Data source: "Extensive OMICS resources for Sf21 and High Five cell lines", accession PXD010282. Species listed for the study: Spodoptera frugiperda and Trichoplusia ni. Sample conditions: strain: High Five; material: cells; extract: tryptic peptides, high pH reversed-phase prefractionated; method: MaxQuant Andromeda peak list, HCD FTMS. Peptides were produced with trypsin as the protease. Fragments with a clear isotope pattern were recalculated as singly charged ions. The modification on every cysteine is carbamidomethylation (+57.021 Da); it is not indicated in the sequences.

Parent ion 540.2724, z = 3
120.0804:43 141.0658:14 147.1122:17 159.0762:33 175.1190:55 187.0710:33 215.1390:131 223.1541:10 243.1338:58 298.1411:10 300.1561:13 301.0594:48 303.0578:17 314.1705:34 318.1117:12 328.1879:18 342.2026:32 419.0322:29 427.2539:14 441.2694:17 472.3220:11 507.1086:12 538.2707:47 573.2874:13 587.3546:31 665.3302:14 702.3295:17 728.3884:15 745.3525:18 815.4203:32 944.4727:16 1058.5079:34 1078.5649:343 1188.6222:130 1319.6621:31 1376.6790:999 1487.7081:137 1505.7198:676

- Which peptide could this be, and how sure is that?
  - IEGMINELEQMRR 0.99

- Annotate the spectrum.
  1376.6790  y11
1505.7198  y12
1487.7081  y12-H2O
215.1390  a2
1188.6222  y9
243.1338  b2
175.1190  y1
538.2707  y8^2
1058.5079  y8-NH3
159.0762  internal-EG-CO
187.0710  internal-EG
815.4203  y6-NH3
1319.6621  y10
702.3295  y5-NH3
944.4727  y7-NH3
573.2874  y4-NH3
300.1561  b3
318.1117  internal-EGM

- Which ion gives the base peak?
  For m/z 1376.6790, the assignment is y11: the last 11 residues (GMINELEQMRR), charge 1+.

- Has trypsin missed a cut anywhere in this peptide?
  Number missed: 1, directly after R12.